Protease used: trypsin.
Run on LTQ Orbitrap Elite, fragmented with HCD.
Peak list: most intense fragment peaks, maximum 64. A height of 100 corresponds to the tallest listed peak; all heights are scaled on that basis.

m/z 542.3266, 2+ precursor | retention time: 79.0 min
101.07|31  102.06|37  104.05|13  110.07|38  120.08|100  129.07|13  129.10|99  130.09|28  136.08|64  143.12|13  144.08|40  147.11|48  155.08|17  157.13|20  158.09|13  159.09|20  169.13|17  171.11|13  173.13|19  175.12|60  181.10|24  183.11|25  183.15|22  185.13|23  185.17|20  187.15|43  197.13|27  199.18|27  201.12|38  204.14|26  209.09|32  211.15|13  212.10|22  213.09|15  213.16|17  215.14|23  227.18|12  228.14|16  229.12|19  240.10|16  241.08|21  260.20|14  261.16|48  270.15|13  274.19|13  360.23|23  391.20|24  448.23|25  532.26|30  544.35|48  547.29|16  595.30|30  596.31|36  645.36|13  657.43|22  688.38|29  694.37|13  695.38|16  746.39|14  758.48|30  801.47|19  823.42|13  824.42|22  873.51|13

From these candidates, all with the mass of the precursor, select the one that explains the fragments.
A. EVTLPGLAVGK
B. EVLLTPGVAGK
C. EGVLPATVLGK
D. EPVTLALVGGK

Selected: D, EPVTLALVGGK. How many b and y ions match? 4 for A, 3 for B, 2 for C and 7 for D.

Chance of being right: 99%
Peak assignments: y1 at 147.11 | y2 at 204.14 | y3 at 261.16 | y4 at 360.23 | y6 at 544.35 | y7 at 657.43 | y8 at 758.48 | y1-H2O at 129.10 | y1-NH3 at 130.09 | b2-H2O at 209.09 | a1 at 102.06